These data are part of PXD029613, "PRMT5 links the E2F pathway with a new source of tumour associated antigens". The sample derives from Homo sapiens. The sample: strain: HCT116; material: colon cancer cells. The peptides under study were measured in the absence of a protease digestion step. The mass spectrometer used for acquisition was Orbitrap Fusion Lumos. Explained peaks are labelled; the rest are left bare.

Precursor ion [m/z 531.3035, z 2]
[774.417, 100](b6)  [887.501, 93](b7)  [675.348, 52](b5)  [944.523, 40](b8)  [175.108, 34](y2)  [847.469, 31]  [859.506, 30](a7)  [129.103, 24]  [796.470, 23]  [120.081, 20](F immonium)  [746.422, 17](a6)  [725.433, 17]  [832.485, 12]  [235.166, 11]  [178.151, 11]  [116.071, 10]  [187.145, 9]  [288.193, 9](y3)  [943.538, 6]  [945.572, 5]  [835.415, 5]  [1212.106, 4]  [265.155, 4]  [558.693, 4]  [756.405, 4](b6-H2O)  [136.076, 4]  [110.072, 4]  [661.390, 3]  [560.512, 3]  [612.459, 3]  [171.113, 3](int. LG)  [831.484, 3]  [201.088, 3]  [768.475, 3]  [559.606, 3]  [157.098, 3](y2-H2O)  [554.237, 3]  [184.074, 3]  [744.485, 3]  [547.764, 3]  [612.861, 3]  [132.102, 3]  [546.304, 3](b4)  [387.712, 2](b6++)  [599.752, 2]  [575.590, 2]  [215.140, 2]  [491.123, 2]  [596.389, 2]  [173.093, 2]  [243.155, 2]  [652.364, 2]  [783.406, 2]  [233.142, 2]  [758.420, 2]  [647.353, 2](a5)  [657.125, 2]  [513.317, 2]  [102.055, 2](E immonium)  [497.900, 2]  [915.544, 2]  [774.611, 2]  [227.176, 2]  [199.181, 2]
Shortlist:
  RLFEEVLGV | 0.99
Mass error: +0.7 ppm
Share of listed intensity explained: 62%
Bond coverage: 5 of 8
Residues the ladder does not order: R1-E4